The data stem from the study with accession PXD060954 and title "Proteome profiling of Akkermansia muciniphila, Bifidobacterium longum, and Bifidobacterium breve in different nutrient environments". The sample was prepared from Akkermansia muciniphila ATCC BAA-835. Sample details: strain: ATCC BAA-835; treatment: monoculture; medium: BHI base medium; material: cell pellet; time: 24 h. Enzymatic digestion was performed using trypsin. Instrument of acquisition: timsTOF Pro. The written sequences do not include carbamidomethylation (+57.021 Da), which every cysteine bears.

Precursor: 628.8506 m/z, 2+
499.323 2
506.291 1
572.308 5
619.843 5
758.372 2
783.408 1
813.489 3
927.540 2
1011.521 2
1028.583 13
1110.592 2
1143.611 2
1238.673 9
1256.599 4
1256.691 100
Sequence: IDTNGTRPGVVK (0.99)
PTMs: none
Elemental formula: C53H93N17O18
Monoisotopic mass: 1255.6884 Da
Precursor mass error: -1.4 ppm
Intensity explained: 90%
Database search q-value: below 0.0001
Protein: Anaerobic ribonucleoside-triphosphate reductase activating protein (Amuc_0860, B2UQF8)
Residues: 100-111
Protein's organism: Akkermansia muciniphila
Measured neutral mass: 1255.687 Da
Stretches of unproven order: G5-R7, P8-V10
Ion assignments: y5 = 499.323, y11++ = 572.308, prec-H2O++ = 619.843, b7 = 758.372, y8 = 813.489, y9 = 927.540, b10 = 1011.521, y10 = 1028.583, b11 = 1110.592, y11 = 1143.611, prec = 1256.691